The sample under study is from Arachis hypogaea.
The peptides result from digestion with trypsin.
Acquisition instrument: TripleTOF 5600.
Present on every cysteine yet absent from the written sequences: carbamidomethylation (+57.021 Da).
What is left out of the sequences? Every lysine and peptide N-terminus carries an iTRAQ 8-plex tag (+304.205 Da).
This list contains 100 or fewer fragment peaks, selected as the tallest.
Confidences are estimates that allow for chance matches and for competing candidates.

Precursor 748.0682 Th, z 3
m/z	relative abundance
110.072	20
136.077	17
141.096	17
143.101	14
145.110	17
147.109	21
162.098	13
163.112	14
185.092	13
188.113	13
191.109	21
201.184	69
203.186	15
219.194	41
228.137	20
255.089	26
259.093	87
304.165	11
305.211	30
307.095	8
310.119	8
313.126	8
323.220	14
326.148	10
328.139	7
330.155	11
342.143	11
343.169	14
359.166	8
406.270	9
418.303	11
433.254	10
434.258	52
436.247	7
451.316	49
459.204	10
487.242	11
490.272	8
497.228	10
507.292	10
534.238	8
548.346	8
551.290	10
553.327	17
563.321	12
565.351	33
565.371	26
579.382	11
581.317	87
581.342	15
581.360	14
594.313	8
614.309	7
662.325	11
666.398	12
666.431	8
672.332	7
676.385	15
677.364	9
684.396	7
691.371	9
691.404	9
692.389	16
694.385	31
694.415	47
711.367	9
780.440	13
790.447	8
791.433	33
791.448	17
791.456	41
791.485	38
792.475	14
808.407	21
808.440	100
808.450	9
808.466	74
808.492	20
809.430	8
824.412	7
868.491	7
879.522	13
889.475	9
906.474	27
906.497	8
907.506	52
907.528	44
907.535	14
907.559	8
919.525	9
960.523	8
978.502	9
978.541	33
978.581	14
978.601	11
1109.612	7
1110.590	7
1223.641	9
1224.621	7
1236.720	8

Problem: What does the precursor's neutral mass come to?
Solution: First m/z − 1.00728, then × 3: 2241.183 Da.

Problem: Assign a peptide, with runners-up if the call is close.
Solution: EFINVAMNIDPENK (prob. 0.99)

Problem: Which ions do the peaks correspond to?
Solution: 451.316 is y1; 565.371 is y2; 791.456 is y4; 906.474 is y5; 434.258 is b1; 581.317 is b2; 694.415 is b3; 808.450 is b4; 907.528 is b5; 978.541 is b6; 1109.612 is b7; 1223.641 is b8; 677.364 is y3-NH3; 563.321 is b2-H2O; 676.385 is b3-H2O; 790.447 is b4-H2O; 791.433 is b4-NH3; 553.327 is a2; 879.522 is a5; 305.211 is intact tag

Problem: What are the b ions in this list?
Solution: b1, b2, b3, b4, b5, b6, b7 and b8.

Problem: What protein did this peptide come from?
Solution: asparagine synthase (glutamine-hydrolyzing) (Ahy_A01g004386, A0A445EVY7), residues 449 to 462 (not unique: other genes encoding it, 1).

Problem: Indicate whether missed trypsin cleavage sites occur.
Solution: It has none.

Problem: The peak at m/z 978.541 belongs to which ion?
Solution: What appears at m/z 978.541 is b6, namely the first 6 residues (EFINVA), charge 1+.